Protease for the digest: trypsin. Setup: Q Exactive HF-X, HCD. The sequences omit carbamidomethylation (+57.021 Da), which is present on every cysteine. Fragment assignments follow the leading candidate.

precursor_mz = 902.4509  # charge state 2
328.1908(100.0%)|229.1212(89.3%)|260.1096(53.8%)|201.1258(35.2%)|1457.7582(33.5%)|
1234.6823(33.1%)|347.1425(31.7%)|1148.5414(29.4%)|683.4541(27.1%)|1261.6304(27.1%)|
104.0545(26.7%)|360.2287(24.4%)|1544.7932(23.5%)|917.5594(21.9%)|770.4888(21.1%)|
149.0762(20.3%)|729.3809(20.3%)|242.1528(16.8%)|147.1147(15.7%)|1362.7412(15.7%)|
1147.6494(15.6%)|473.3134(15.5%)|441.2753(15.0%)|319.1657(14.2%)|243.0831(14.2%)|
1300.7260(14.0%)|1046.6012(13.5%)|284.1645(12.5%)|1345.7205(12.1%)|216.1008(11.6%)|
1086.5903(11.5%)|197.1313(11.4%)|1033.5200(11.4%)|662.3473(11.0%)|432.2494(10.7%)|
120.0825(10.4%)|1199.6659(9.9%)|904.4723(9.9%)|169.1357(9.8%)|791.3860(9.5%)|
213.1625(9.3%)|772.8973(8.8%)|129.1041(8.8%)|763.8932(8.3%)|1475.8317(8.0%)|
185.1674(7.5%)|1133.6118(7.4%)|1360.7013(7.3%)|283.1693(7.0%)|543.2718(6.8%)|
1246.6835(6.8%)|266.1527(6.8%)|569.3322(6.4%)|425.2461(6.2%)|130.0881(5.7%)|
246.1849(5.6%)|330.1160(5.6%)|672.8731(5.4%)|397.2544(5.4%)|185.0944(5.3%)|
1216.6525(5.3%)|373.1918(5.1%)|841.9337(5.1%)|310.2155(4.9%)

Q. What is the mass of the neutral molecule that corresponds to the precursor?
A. The neutral mass is 1802.887 Da, from (m/z − 1.00728) × 2.

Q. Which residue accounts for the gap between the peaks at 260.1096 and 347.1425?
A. The residue matching the gap of 87.0329 is serine (S), residue mass 87.0320.

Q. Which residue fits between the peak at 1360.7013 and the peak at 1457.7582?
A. Peak-to-peak difference 97.0569; matches proline (P), residue mass 97.0528.

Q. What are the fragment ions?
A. 104.0545 [M immonium] | 129.1041 [y1-H2O+] | 130.0881 [y1-NH3+] | 147.1147 [y1+] | 243.0831 [b2-NH3+] | 260.1096 [b2+] | 266.1527 [int SPV-H2O] | 284.1645 [int SPV] | 310.2155 [int PVL] | 319.1657 [y3+] | 328.1908 [int VLD] | 330.1160 [b3-NH3+] | 347.1425 [b3+] | 425.2461 [int PVLD] | 432.2494 [y4+] | 543.2718 [b5+] | 662.3473 [y6+] | 729.3809 [y13++] | 763.8932 [y14-H2O++] | 772.8973 [y14++] | 791.3860 [y7+] | 904.4723 [y8+] | 1033.5200 [y9+] | 1148.5414 [y10+] | 1261.6304 [y11+] | 1360.7013 [y12+] | 1457.7582 [y13+] | 1544.7932 [y14+]

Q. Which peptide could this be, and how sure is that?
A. MQSPVLDELETEIGDK
Conf.: 0.99

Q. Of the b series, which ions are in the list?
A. b2, b3 and b5.

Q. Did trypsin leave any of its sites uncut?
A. None were missed.